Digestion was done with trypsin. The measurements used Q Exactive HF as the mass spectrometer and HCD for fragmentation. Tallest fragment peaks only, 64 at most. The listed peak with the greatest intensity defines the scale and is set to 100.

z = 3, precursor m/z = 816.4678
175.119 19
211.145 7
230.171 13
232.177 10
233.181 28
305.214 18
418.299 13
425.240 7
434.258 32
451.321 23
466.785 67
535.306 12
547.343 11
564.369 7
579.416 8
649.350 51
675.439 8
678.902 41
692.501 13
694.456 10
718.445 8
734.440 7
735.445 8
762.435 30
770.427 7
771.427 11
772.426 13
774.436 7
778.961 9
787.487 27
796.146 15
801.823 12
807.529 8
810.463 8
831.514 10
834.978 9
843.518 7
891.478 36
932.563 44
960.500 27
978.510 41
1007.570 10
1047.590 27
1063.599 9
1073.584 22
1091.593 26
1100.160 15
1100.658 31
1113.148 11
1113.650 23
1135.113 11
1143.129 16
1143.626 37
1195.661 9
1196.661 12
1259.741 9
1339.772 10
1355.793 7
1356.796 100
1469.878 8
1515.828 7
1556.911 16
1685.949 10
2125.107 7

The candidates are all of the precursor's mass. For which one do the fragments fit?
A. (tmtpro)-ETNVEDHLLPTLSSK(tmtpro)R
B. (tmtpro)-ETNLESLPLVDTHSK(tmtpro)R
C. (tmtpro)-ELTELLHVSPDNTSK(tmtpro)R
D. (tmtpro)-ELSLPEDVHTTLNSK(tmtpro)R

(tmtpro)-ETNLESLPLVDTHSK(tmtpro)R, listed as B. Count of matched b and y ions: 6 for A, 23 for B, 5 for C and 5 for D.

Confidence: very strong
Peak labels: 175.119 -> y1 | 211.145 -> internal-LP | 305.214 -> tag ion | 425.240 -> internal-PLVD | 434.258 -> b1 | 466.785 -> y5++ | 535.306 -> b2 | 649.350 -> b3 | 678.902 -> y9++ | 694.456 -> y3 | 734.440 -> a4 | 735.445 -> y10++ | 762.435 -> b4 | 778.961 -> y11++ | 810.463 -> precursor-H2O+++ | 831.514 -> y4 | 891.478 -> b5 | 932.563 -> y5 | 960.500 -> b6-H2O | 978.510 -> b6 | 1007.570 -> y15++ | 1047.590 -> y6 | 1063.599 -> a7 | 1073.584 -> b7-H2O | 1091.593 -> b7 | 1259.741 -> y8 | 1339.772 -> y9-NH3 | 1356.796 -> y9 | 1469.878 -> y10 | 1515.828 -> b11 | 1556.911 -> y11 | 1685.949 -> y12